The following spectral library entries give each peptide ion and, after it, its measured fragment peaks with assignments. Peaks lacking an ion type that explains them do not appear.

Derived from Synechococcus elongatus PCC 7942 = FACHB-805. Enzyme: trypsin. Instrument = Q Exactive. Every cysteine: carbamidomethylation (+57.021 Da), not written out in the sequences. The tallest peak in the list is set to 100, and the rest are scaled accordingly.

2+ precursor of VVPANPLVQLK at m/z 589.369
(101.07 13) [Imm-Q]
(129.10 32) [y1-H2O]
(130.09 12) [y1-NH3]
(147.11 22) [y1]
(171.15 100) [a2]
(199.14 23) [b2]
(260.20 13) [y2]
(283.14 74) [int(PAN)]
(310.21 10) [int(PLV)]
(325.19 17) [int(NPL)]
(341.22 5) [int(LVQ)]
(349.23 10) [y6²⁺]
(370.24 10) [y3-H2O]
(371.23 15) [y3-NH3]
(380.19 10) [int(PANP)]
(388.25 22) [y3]
(396.22 5) [int(ANPL)]
(424.25 6) [int(NPLV)]
(438.27 26) [int(PLVQ)]
(487.32 24) [y4]
(490.30 15) [y9²⁺]
(493.28 17) [int(PANPL)]
(551.36 13) [int(PLVQL)]
(592.34 12) [int(PANPLV)]
(600.41 7) [y5]
(697.46 85) [y6]
(811.50 38) [y7]
(882.54 25) [y8]
(979.59 26) [y9]
Chance of being right: 99%

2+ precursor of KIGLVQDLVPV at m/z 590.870
(101.07 1) [Imm-Q]
(143.12 2) [int(IG-CO)]
(171.11 2) [int(IG)]
(197.13 1) [y2-H2O]
(214.19 1) [a2]
(215.14 100) [y2]
(228.13 4) [int(VQ)]
(229.12 2) [int(DL)]
(244.09 2) [int(QD)]
(270.18 2) [int(GLV)]
(284.20 2) [int(IGL)]
(343.16 2) [int(VQD)]
(357.18 3) [int(QDL)]
(384.30 1) [a4]
(412.29 2) [b4]
(456.25 3) [int(LVQD)]
(483.36 2) [a5]
(511.36 2) [b5]
(737.42 1) [b7-NH3]
(754.45 7) [b7]
(839.53 3) [a8]
(849.52 1) [b8-H2O]
(867.53 5) [b8]
(938.60 2) [a9]
(966.60 4) [b9]
Chance of being right: 99%